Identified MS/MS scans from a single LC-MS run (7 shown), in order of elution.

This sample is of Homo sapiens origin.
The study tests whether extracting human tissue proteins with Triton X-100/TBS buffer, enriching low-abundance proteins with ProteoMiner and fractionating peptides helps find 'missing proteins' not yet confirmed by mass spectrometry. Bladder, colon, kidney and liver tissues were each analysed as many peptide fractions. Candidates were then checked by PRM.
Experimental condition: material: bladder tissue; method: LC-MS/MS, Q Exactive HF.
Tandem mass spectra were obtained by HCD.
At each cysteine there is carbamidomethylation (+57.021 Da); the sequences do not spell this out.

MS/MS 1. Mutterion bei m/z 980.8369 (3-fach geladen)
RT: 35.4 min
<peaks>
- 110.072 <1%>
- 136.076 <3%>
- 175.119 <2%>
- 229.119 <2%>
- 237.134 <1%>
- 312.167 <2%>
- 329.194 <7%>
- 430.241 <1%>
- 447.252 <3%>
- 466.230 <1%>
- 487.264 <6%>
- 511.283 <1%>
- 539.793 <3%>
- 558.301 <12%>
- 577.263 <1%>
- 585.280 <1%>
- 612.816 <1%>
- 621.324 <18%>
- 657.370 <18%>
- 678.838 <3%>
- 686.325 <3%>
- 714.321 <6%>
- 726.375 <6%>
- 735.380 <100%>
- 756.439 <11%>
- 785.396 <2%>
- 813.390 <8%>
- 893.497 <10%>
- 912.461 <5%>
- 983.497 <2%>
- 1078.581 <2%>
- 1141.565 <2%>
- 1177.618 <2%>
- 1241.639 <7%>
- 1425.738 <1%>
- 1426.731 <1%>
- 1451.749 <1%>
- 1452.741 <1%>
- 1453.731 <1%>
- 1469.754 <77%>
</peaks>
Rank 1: ACIGGTNVGEDIRKLDYGQHVVAGTPGR
Confidence in the match: 0.90
PTMs: only the fixed ones; Calculated mass: 2939.4672 Da; Precursor error: +7.4 ppm; From protein: Eukaryotic initiation factor 4A-III (EIF4A3, P38919); Location: 139-166; Protein's organism: Homo sapiens
Marked peaks:
<peaks>
- 110.072 <1%> = Imm-H
- 136.076 <3%> = Imm-Y
- 175.119 <2%> = y(1)
- 229.119 <2%> = int DI
- 237.134 <1%> = int HV
- 312.167 <2%> = y(3)-NH3
- 329.194 <7%> = y(3)
- 430.241 <1%> = y(4)
- 447.252 <3%> = y(9)(2+)
- 466.230 <1%> = ?
- 487.264 <6%> = y(5)
- 511.283 <1%> = y(10)(2+)
- 539.793 <3%> = y(11)(2+)
- 558.301 <12%> = y(6)
- 577.263 <1%> = ?
- 585.280 <1%> = ?
- 612.816 <1%> = y(12)-NH3(2+)
- 621.324 <18%> = y(12)(2+)
- 657.370 <18%> = y(7)
- 678.838 <3%> = y(13)(2+)
- 686.325 <3%> = ?
- 714.321 <6%> = ?
- 726.375 <6%> = y(14)-H2O(2+)
- 735.380 <100%> = y(14)(2+)
- 756.439 <11%> = y(8)
- 785.396 <2%> = ?
- 813.390 <8%> = ?
- 893.497 <10%> = y(9)
- 912.461 <5%> = ?
- 983.497 <2%> = ?
- 1078.581 <2%> = y(11)
- 1141.565 <2%> = ?
- 1177.618 <2%> = ?
- 1241.639 <7%> = y(12)
- 1425.738 <1%> = ?
- 1426.731 <1%> = ?
- 1451.749 <1%> = y(14)-H2O
- 1452.741 <1%> = y(14)-H2O+i
- 1453.731 <1%> = b(14)-H2O
- 1469.754 <77%> = y(14)
</peaks>

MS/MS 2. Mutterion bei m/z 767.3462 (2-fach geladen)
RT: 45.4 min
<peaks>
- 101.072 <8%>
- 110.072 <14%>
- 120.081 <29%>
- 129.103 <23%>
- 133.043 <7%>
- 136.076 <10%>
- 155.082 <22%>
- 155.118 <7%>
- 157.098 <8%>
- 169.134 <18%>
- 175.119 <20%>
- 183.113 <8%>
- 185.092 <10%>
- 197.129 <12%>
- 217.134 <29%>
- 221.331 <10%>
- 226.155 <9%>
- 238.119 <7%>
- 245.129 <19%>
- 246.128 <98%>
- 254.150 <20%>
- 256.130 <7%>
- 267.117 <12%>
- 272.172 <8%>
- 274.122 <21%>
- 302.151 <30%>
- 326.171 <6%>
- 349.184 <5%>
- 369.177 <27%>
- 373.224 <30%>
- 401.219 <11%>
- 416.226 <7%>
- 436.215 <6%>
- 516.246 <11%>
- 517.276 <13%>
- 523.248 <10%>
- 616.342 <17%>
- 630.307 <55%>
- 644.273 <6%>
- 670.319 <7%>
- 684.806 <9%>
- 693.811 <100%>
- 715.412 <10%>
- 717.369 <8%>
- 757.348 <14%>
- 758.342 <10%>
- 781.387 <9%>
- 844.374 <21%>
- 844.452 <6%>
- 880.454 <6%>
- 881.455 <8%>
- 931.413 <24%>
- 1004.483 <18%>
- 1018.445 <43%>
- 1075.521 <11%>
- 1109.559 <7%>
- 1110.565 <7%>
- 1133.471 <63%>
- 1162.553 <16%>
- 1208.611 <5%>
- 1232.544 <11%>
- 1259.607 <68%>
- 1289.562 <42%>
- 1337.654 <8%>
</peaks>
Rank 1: FPGVDSSSSFSSSSR
Confidence in the match: 0.99
PTMs: none; Calculated mass: 1532.6743 Da; Precursor error: +2.3 ppm; From protein: Olfactomedin-4 (OLFM4, Q6UX06); Location: 37-51; Protein's organism: Homo sapiens
Marked peaks:
<peaks>
- 101.072 <8%> = ?
- 110.072 <14%> = ?
- 120.081 <29%> = Imm-F
- 129.103 <23%> = int GV-CO
- 133.043 <7%> = ?
- 136.076 <10%> = ?
- 155.082 <22%> = int PG
- 155.118 <7%> = ?
- 157.098 <8%> = int GV
- 169.134 <18%> = ?
- 175.119 <20%> = y(1)
- 183.113 <8%> = ?
- 185.092 <10%> = ?
- 197.129 <12%> = ?
- 217.134 <29%> = a(2)
- 221.331 <10%> = ?
- 226.155 <9%> = ?
- 238.119 <7%> = ?
- 245.129 <19%> = b(2)
- 246.128 <98%> = ?
- 254.150 <20%> = int PGV
- 256.130 <7%> = ?
- 267.117 <12%> = ?
- 272.172 <8%> = ?
- 274.122 <21%> = ?
- 302.151 <30%> = b(3)
- 326.171 <6%> = ?
- 349.184 <5%> = y(3)
- 369.177 <27%> = int PGVD
- 373.224 <30%> = a(4)
- 401.219 <11%> = b(4)
- 416.226 <7%> = ?
- 436.215 <6%> = y(4)
- 516.246 <11%> = b(5)
- 517.276 <13%> = ?
- 523.248 <10%> = y(5)
- 616.342 <17%> = ?
- 630.307 <55%> = ?
- 644.273 <6%> = ?
- 670.319 <7%> = y(6)
- 684.806 <9%> = y(14)-H2O(2+)
- 693.811 <100%> = y(14)(2+)
- 715.412 <10%> = ?
- 717.369 <8%> = ?
- 757.348 <14%> = y(7)
- 758.342 <10%> = p-H2O(2+)
- 781.387 <9%> = ?
- 844.374 <21%> = y(8)
- 844.452 <6%> = ?
- 880.454 <6%> = ?
- 881.455 <8%> = ?
- 931.413 <24%> = y(9)
- 1004.483 <18%> = ?
- 1018.445 <43%> = y(10)
- 1075.521 <11%> = ?
- 1109.559 <7%> = ?
- 1110.565 <7%> = ?
- 1133.471 <63%> = y(11)
- 1162.553 <16%> = ?
- 1208.611 <5%> = ?
- 1232.544 <11%> = y(12)
- 1259.607 <68%> = ?
- 1289.562 <42%> = y(13)
- 1337.654 <8%> = ?
</peaks>

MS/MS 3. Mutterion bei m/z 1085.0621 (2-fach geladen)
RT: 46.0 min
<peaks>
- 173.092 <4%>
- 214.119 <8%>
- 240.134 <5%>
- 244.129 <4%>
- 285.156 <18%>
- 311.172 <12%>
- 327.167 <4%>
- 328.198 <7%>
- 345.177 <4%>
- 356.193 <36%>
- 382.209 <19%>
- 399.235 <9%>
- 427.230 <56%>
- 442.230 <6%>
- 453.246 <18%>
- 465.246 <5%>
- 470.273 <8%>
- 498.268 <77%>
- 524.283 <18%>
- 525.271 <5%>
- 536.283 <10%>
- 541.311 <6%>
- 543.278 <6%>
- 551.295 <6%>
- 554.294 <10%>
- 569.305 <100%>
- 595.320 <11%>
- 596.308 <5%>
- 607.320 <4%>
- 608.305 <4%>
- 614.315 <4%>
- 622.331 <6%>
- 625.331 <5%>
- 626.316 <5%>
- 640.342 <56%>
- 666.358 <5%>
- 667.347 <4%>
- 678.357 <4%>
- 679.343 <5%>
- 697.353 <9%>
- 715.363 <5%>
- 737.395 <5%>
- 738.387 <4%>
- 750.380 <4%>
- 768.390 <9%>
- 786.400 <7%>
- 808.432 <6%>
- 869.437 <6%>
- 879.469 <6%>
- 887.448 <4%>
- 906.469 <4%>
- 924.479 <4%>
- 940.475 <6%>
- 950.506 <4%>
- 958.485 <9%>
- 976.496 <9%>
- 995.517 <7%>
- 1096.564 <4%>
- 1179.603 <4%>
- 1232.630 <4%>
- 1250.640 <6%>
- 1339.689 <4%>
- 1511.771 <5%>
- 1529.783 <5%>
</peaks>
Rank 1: AAAAAAAAAPAAAATAPTTAATTAATA
Confidence in the match: 0.90
PTMs: none; Calculated mass: 2168.1073 Da; Precursor error: +1.1 ppm; From protein: Signal recognition particle 14 kDa protein (SRP14, P37108); Location: 108-134; Protein's organism: Homo sapiens
Marked peaks:
<peaks>
- 173.092 <4%> = y(2)-H2O
- 214.119 <8%> = b(3)
- 240.134 <5%> = int AAP
- 244.129 <4%> = y(3)-H2O
- 285.156 <18%> = b(4)
- 311.172 <12%> = int AAAP
- 327.167 <4%> = ?
- 328.198 <7%> = a(5)
- 345.177 <4%> = int TTAA
- 356.193 <36%> = b(5)
- 382.209 <19%> = int PAAAA
- 399.235 <9%> = a(6)
- 427.230 <56%> = b(6)
- 442.230 <6%> = int PTTAA
- 453.246 <18%> = ?
- 465.246 <5%> = ?
- 470.273 <8%> = a(7)
- 498.268 <77%> = b(7)
- 524.283 <18%> = ?
- 525.271 <5%> = ?
- 536.283 <10%> = ?
- 541.311 <6%> = a(8)
- 543.278 <6%> = int PTTAAT
- 551.295 <6%> = b(8)-H2O
- 554.294 <10%> = ?
- 569.305 <100%> = b(8)
- 595.320 <11%> = ?
- 596.308 <5%> = ?
- 607.320 <4%> = ?
- 608.305 <4%> = ?
- 614.315 <4%> = ?
- 622.331 <6%> = b(9)-H2O
- 625.331 <5%> = ?
- 626.316 <5%> = ?
- 640.342 <56%> = b(9)
- 666.358 <5%> = ?
- 667.347 <4%> = ?
- 678.357 <4%> = ?
- 679.343 <5%> = ?
- 697.353 <9%> = ?
- 715.363 <5%> = ?
- 737.395 <5%> = b(10)
- 738.387 <4%> = ?
- 750.380 <4%> = ?
- 768.390 <9%> = ?
- 786.400 <7%> = ?
- 808.432 <6%> = b(11)
- 869.437 <6%> = ?
- 879.469 <6%> = b(12)
- 887.448 <4%> = ?
- 906.469 <4%> = ?
- 924.479 <4%> = ?
- 940.475 <6%> = ?
- 950.506 <4%> = b(13)
- 958.485 <9%> = y(11)-H2O
- 976.496 <9%> = y(11)
- 995.517 <7%> = ?
- 1096.564 <4%> = ?
- 1179.603 <4%> = ?
- 1232.630 <4%> = ?
- 1250.640 <6%> = ?
- 1339.689 <4%> = ?
- 1511.771 <5%> = y(18)-H2O
- 1529.783 <5%> = y(18)
</peaks>

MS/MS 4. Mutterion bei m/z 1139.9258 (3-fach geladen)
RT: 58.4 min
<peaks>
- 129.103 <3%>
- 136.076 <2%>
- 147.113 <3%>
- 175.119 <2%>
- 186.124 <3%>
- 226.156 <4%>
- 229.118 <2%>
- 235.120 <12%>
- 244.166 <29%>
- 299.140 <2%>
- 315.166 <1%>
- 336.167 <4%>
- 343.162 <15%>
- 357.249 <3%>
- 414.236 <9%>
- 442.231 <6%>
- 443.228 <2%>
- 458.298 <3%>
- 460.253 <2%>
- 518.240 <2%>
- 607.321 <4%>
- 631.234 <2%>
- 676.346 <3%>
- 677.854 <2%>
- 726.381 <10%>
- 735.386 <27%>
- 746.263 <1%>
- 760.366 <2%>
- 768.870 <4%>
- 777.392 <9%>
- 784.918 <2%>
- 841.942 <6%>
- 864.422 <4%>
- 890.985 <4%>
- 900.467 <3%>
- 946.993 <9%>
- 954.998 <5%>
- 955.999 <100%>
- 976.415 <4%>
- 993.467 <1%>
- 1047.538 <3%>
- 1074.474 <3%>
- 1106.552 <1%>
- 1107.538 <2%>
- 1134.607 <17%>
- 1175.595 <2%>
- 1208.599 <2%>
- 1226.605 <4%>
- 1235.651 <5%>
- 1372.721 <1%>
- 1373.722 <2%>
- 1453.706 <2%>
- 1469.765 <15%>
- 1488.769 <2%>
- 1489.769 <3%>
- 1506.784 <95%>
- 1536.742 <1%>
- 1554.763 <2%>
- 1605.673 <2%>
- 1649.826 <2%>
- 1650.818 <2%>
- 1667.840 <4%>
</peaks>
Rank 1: MQNPRVLAALQERLDNVPHTPSSYIETLPK
Confidence in the match: 0.90
PTMs: none; Calculated mass: 3416.7875 Da; Precursor error: -9.3 ppm; From protein: Nucleosome assembly protein 1-like 4 (NAP1L4, Q99733); Location: 32-61; Protein's organism: Homo sapiens
Marked peaks:
<peaks>
- 129.103 <3%> = y(1)-H2O
- 136.076 <2%> = Imm-Y
- 147.113 <3%> = y(1)
- 175.119 <2%> = ?
- 186.124 <3%> = ?
- 226.156 <4%> = y(2)-H2O
- 229.118 <2%> = int LD
- 235.120 <12%> = int PH
- 244.166 <29%> = y(2)
- 299.140 <2%> = ?
- 315.166 <1%> = ?
- 336.167 <4%> = int PHT
- 343.162 <15%> = int LDN
- 357.249 <3%> = y(3)
- 414.236 <9%> = ?
- 442.231 <6%> = int ALQE
- 443.228 <2%> = ?
- 458.298 <3%> = y(4)
- 460.253 <2%> = ?
- 518.240 <2%> = ?
- 607.321 <4%> = ?
- 631.234 <2%> = ?
- 676.346 <3%> = ?
- 677.854 <2%> = y(12)-H2O(2+)
- 726.381 <10%> = b(6)
- 735.386 <27%> = y(13)(2+)
- 746.263 <1%> = ?
- 760.366 <2%> = ?
- 768.870 <4%> = ?
- 777.392 <9%> = ?
- 784.918 <2%> = y(14)(2+)
- 841.942 <6%> = y(15)(2+)
- 864.422 <4%> = ?
- 890.985 <4%> = ?
- 900.467 <3%> = ?
- 946.993 <9%> = y(17)-H2O(2+)
- 954.998 <5%> = ?
- 955.999 <100%> = y(17)(2+)
- 976.415 <4%> = ?
- 993.467 <1%> = ?
- 1047.538 <3%> = ?
- 1074.474 <3%> = ?
- 1106.552 <1%> = ?
- 1107.538 <2%> = ?
- 1134.607 <17%> = y(10)
- 1175.595 <2%> = ?
- 1208.599 <2%> = ?
- 1226.605 <4%> = ?
- 1235.651 <5%> = y(11)
- 1372.721 <1%> = y(12)
- 1373.722 <2%> = y(12)+i
- 1453.706 <2%> = ?
- 1469.765 <15%> = y(13)
- 1488.769 <2%> = ?
- 1489.769 <3%> = ?
- 1506.784 <95%> = ?
- 1536.742 <1%> = ?
- 1554.763 <2%> = ?
- 1605.673 <2%> = ?
- 1649.826 <2%> = ?
- 1650.818 <2%> = ?
- 1667.840 <4%> = ?
</peaks>

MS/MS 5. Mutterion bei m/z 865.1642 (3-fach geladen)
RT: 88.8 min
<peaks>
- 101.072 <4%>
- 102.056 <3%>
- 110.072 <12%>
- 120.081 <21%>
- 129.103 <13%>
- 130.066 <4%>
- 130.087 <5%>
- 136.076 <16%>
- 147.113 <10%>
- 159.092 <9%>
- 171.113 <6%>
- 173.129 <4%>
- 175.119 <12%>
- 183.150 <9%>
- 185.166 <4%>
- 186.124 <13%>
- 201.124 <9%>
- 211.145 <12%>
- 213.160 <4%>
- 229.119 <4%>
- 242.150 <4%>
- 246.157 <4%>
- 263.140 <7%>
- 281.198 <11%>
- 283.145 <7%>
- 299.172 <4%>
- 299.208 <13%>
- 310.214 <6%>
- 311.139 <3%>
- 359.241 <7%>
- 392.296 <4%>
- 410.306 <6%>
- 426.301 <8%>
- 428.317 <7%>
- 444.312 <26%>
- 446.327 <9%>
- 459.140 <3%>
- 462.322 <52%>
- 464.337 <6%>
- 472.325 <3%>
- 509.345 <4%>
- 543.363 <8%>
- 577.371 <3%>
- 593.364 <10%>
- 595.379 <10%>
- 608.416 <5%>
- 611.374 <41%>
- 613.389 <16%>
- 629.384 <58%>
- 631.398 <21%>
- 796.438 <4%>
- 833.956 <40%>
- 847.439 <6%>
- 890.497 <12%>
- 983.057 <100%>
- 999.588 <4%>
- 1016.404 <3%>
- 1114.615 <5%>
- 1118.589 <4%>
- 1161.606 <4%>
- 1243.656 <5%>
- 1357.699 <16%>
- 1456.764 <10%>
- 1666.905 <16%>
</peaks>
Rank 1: QRSKKGKLPIVNEDDELVAIIAR with an M+1 precursor
Confidence in the match: 0.90
PTMs: none; Calculated mass: 2591.4759 Da; From protein: Inosine-5'-monophosphate dehydrogenase 2 (IMPDH2, P12268); Location: 202-224; Protein's organism: Homo sapiens
Marked peaks:
<peaks>
- 101.072 <4%> = a(1)
- 102.056 <3%> = Imm-E
- 110.072 <12%> = ?
- 120.081 <21%> = ?
- 129.103 <13%> = ?
- 130.066 <4%> = ?
- 130.087 <5%> = ?
- 136.076 <16%> = ?
- 147.113 <10%> = ?
- 159.092 <9%> = ?
- 171.113 <6%> = ?
- 173.129 <4%> = ?
- 175.119 <12%> = y(1)
- 183.150 <9%> = ?
- 185.166 <4%> = ?
- 186.124 <13%> = ?
- 201.124 <9%> = ?
- 211.145 <12%> = ?
- 213.160 <4%> = ?
- 229.119 <4%> = ?
- 242.150 <4%> = ?
- 246.157 <4%> = y(2)
- 263.140 <7%> = ?
- 281.198 <11%> = ?
- 283.145 <7%> = ?
- 299.172 <4%> = ?
- 299.208 <13%> = int GKL
- 310.214 <6%> = int PIV
- 311.139 <3%> = ?
- 359.241 <7%> = y(3)
- 392.296 <4%> = ?
- 410.306 <6%> = ?
- 426.301 <8%> = ?
- 428.317 <7%> = ?
- 444.312 <26%> = ?
- 446.327 <9%> = ?
- 459.140 <3%> = ?
- 462.322 <52%> = ?
- 464.337 <6%> = ?
- 472.325 <3%> = y(4)
- 509.345 <4%> = ?
- 543.363 <8%> = y(5)
- 577.371 <3%> = ?
- 593.364 <10%> = ?
- 595.379 <10%> = ?
- 608.416 <5%> = ?
- 611.374 <41%> = ?
- 613.389 <16%> = ?
- 629.384 <58%> = ?
- 631.398 <21%> = ?
- 796.438 <4%> = ?
- 833.956 <40%> = y(15)(2+)
- 847.439 <6%> = ?
- 890.497 <12%> = y(16)(2+)
- 983.057 <100%> = y(18)(2+)
- 999.588 <4%> = y(9)
- 1016.404 <3%> = ?
- 1114.615 <5%> = y(10)
- 1118.589 <4%> = ?
- 1161.606 <4%> = ?
- 1243.656 <5%> = y(11)
- 1357.699 <16%> = y(12)
- 1456.764 <10%> = y(13)
- 1666.905 <16%> = y(15)
</peaks>

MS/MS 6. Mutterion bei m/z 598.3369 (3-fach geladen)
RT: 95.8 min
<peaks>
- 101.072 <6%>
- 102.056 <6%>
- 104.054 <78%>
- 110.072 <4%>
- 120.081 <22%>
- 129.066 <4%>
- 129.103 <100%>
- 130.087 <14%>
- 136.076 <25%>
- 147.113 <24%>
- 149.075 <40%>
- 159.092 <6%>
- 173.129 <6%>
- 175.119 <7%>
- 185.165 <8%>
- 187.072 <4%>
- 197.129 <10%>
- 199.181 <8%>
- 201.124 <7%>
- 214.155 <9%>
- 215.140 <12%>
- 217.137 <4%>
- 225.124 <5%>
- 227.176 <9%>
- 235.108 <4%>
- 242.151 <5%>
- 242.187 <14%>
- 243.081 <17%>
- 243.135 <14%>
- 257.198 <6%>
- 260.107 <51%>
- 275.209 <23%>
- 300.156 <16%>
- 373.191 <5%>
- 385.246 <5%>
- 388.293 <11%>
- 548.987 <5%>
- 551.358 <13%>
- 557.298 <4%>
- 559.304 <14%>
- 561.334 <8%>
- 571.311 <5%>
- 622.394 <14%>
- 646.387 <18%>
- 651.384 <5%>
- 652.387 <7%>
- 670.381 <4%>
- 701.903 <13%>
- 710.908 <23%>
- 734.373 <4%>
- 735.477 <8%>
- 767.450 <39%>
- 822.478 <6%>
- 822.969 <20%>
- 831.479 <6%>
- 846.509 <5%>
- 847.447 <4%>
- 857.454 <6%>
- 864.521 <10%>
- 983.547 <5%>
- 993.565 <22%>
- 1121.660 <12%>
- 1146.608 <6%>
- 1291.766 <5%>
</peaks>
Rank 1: MQIEGLKEELAYLKK
Confidence in the match: 0.99
PTMs: none; Calculated mass: 1791.9805 Da; Precursor error: +4.7 ppm; From protein: Keratin, type I cytoskeletal 19 (KRT19, P08727); Location: 202-216; Protein's organism: Homo sapiens
Marked peaks:
<peaks>
- 101.072 <6%> = Imm-Q
- 102.056 <6%> = Imm-E
- 104.054 <78%> = Imm-M
- 110.072 <4%> = ?
- 120.081 <22%> = ?
- 129.066 <4%> = ?
- 129.103 <100%> = y(1)-H2O
- 130.087 <14%> = y(1)-NH3
- 136.076 <25%> = Imm-Y
- 147.113 <24%> = y(1)
- 149.075 <40%> = ?
- 159.092 <6%> = ?
- 173.129 <6%> = ?
- 175.119 <7%> = ?
- 185.165 <8%> = ?
- 187.072 <4%> = int EG
- 197.129 <10%> = ?
- 199.181 <8%> = ?
- 201.124 <7%> = ?
- 214.155 <9%> = int QI-CO
- 215.140 <12%> = int IE-CO
- 217.137 <4%> = ?
- 225.124 <5%> = int IE-H2O
- 227.176 <9%> = ?
- 235.108 <4%> = int AY
- 242.151 <5%> = int QI
- 242.187 <14%> = int LK
- 243.081 <17%> = b(2)-NH3
- 243.135 <14%> = int IE
- 257.198 <6%> = y(2)-H2O
- 260.107 <51%> = b(2)
- 275.209 <23%> = y(2)
- 300.156 <16%> = int IEG
- 373.191 <5%> = b(3)
- 385.246 <5%> = ?
- 388.293 <11%> = y(3)
- 548.987 <5%> = ?
- 551.358 <13%> = y(4)
- 557.298 <4%> = ?
- 559.304 <14%> = ?
- 561.334 <8%> = y(9)(2+)
- 571.311 <5%> = ?
- 622.394 <14%> = y(5)
- 646.387 <18%> = y(11)(2+)
- 651.384 <5%> = ?
- 652.387 <7%> = ?
- 670.381 <4%> = ?
- 701.903 <13%> = y(12)-H2O(2+)
- 710.908 <23%> = y(12)(2+)
- 734.373 <4%> = ?
- 735.477 <8%> = y(6)
- 767.450 <39%> = y(13)(2+)
- 822.478 <6%> = y(14)-H2O(2+)
- 822.969 <20%> = y(14)-NH3(2+)
- 831.479 <6%> = y(14)(2+)
- 846.509 <5%> = y(7)-H2O
- 847.447 <4%> = ?
- 857.454 <6%> = ?
- 864.521 <10%> = y(7)
- 983.547 <5%> = ?
- 993.565 <22%> = y(8)
- 1121.660 <12%> = y(9)
- 1146.608 <6%> = ?
- 1291.766 <5%> = y(11)
</peaks>

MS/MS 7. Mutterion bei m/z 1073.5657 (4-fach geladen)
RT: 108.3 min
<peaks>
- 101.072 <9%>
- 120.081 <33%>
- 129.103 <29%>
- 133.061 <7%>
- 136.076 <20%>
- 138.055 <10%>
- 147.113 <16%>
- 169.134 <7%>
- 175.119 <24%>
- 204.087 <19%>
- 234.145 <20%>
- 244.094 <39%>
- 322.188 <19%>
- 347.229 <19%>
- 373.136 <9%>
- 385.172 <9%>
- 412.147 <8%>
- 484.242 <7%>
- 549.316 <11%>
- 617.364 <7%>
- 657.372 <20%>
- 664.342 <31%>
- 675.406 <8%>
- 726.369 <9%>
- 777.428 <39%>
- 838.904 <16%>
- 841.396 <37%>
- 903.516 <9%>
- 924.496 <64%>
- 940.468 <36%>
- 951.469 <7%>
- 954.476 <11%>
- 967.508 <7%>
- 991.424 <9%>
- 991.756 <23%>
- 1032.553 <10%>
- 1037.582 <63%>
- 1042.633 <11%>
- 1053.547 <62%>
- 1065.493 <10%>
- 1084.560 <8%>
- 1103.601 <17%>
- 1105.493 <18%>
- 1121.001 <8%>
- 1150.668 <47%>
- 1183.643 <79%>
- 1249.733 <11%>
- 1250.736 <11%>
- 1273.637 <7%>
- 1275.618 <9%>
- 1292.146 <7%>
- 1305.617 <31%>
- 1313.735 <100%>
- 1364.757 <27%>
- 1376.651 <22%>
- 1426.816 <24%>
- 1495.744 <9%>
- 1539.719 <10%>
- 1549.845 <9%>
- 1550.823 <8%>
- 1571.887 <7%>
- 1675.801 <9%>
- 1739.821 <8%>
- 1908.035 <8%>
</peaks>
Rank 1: NEPPGARARVALTGLTVAEYFRDQEGQDVLLFIDNIFR
Confidence in the match: 0.90
PTMs: none; Calculated mass: 4290.2186 Da; Precursor error: +3.5 ppm; From protein: ATP synthase F(1) complex subunit beta, mitochondrial (ATP5F1B, P06576); Location: 273-310; Protein's organism: Homo sapiens
Marked peaks:
<peaks>
- 101.072 <9%> = Imm-Q
- 120.081 <33%> = Imm-F
- 129.103 <29%> = ?
- 133.061 <7%> = ?
- 136.076 <20%> = Imm-Y
- 138.055 <10%> = ?
- 147.113 <16%> = ?
- 169.134 <7%> = ?
- 175.119 <24%> = y(1)
- 204.087 <19%> = ?
- 234.145 <20%> = ?
- 244.094 <39%> = b(2)
- 322.188 <19%> = y(2)
- 347.229 <19%> = ?
- 373.136 <9%> = int DQE
- 385.172 <9%> = ?
- 412.147 <8%> = ?
- 484.242 <7%> = ?
- 549.316 <11%> = y(4)
- 617.364 <7%> = ?
- 657.372 <20%> = ?
- 664.342 <31%> = y(5)
- 675.406 <8%> = ?
- 726.369 <9%> = ?
- 777.428 <39%> = y(6)
- 838.904 <16%> = ?
- 841.396 <37%> = ?
- 903.516 <9%> = ?
- 924.496 <64%> = y(7)
- 940.468 <36%> = ?
- 951.469 <7%> = ?
- 954.476 <11%> = ?
- 967.508 <7%> = ?
- 991.424 <9%> = ?
- 991.756 <23%> = ?
- 1032.553 <10%> = ?
- 1037.582 <63%> = y(8)
- 1042.633 <11%> = ?
- 1053.547 <62%> = ?
- 1065.493 <10%> = ?
- 1084.560 <8%> = ?
- 1103.601 <17%> = ?
- 1105.493 <18%> = ?
- 1121.001 <8%> = ?
- 1150.668 <47%> = y(9)
- 1183.643 <79%> = ?
- 1249.733 <11%> = y(10)
- 1250.736 <11%> = y(10)+i
- 1273.637 <7%> = ?
- 1275.618 <9%> = ?
- 1292.146 <7%> = ?
- 1305.617 <31%> = ?
- 1313.735 <100%> = ?
- 1364.757 <27%> = y(11)
- 1376.651 <22%> = ?
- 1426.816 <24%> = ?
- 1495.744 <9%> = ?
- 1539.719 <10%> = ?
- 1549.845 <9%> = y(13)
- 1550.823 <8%> = ?
- 1571.887 <7%> = ?
- 1675.801 <9%> = ?
- 1739.821 <8%> = ?
- 1908.035 <8%> = ?
</peaks>